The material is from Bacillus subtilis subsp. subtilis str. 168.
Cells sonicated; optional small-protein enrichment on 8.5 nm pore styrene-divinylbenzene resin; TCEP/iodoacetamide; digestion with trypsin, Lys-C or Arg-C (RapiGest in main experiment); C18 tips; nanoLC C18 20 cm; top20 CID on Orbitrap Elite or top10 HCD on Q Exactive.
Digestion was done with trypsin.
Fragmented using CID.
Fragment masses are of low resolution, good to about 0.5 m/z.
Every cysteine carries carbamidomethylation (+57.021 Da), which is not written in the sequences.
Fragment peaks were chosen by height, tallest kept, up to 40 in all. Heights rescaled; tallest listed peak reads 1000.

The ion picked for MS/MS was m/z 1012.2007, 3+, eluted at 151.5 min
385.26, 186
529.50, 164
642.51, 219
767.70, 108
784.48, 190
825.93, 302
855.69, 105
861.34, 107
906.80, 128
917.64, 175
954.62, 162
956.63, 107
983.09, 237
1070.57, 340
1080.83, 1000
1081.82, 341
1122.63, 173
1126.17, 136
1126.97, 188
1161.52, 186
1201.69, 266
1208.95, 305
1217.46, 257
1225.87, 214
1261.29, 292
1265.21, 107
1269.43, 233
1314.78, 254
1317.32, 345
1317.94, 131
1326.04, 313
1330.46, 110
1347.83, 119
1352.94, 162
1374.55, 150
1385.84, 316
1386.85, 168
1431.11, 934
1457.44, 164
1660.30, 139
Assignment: [+43.0058]-NNILSQASQAMLAQANQQPQNVLQLLR
P(correct): 0.80
Measured neutral mass: 3033.580 Da
Annotation:
- 385.26: b3
- 529.50: y4
- 642.51: y5
- 784.48: b7
- 825.93: y14^2
- 855.69: y7
- 861.34: y15^2
- 917.64: y16^2
- 983.09: y17^2
- 1070.57: b10
- 1080.83: y9
- 1081.82: y9+i
- 1126.17: y20^2
- 1201.69: b11
- 1208.95: y10
- 1225.87: y22^2
- 1269.43: y23^2
- 1314.78: b12
- 1317.94: b24^2
- 1326.04: y24^2
- 1374.55: b25^2
- 1385.84: b13
- 1386.85: b13+i
- 1431.11: b26^2